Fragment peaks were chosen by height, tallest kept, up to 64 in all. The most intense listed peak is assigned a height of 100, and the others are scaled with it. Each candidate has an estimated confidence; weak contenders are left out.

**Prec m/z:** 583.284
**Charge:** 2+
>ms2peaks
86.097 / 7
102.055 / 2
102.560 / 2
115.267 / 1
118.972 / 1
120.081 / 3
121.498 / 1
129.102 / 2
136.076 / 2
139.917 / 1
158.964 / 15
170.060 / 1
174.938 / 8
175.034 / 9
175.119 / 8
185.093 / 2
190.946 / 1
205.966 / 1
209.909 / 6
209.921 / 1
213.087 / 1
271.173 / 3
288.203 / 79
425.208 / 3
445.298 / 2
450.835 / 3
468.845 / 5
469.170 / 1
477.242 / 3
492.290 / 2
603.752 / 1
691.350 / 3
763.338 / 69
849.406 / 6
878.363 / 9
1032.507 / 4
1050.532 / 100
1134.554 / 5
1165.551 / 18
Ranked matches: {"DPPGNIFDIR plus a sodium ion in place of a proton (+21.982 Da), site not determined": "90%"}
Source protein: Ammonia monooxygenase subunit B (amoB, A0A060HVN7)
Position in protein: 97-106
Species: Nitrososphaera viennensis
Measured neutral mass: 1164.553 Da
Ions assigned:
y1 175.12
y2 288.20
y3 425.21
y8^2 477.24
y9 1050.53
b2 213.09
b8 878.36
y2-NH3 271.17
a2 185.09
p 1165.55
L/I immonium 86.10
F immonium 120.08

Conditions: Taxonomy: Nitrososphaera viennensis EN76. Sample conditions: strain: EN76; material: membrane fraction; medium: freshwater medium with ammonium chloride and pyruvate; setting: continuous bioreactor culture; extract: n-dodecyl-beta-D-maltoside solubilised membrane proteins, gel bands. Peptides were generated by digestion with trypsin. Acquisition was done on Q Exactive HF. Note that fragments of known charge are reported as if singly charged.